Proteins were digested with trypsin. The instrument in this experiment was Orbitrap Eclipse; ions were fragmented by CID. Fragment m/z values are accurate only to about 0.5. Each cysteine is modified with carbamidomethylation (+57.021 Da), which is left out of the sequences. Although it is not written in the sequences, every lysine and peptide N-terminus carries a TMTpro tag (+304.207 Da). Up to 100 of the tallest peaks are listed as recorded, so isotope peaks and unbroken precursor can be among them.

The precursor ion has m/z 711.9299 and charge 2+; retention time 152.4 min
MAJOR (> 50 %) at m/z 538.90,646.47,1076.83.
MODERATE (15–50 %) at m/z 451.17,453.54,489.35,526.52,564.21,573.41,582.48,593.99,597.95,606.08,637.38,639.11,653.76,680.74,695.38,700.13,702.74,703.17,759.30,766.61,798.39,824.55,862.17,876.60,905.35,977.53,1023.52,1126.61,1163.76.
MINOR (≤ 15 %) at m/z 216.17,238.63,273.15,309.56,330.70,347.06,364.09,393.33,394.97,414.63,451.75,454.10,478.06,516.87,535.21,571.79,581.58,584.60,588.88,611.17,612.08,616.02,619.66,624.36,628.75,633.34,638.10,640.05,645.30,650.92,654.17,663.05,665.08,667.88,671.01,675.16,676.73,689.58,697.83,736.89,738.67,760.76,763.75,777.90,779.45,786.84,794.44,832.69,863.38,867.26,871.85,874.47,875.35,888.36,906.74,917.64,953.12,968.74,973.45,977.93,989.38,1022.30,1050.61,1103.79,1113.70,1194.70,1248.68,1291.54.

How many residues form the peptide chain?
A total of 10 residues.

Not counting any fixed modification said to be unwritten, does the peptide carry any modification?
No, none.

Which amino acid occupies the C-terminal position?
L/I = leucine or isoleucine.

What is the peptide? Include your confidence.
{"VLEFIAVSQL": "confident, 98%"}

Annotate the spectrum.
347.06 (y3), 646.47 (b3), 977.53 (b6), 1076.83 (b7), 1163.76 (b8), 489.35 (a2), 906.74 (b5 or y8), 703.17 (parent-H2O 2+)

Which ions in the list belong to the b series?
b3, b6, b7 and b8.

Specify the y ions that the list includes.
y3.

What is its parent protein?
Lon protease homolog, mitochondrial (Lonp1, Q8CGK3), residues 490 to 499.

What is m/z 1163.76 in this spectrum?
The signal at m/z 1163.76 is annotated b8: the first 8 residues (VLEFIAVS), charge 1+.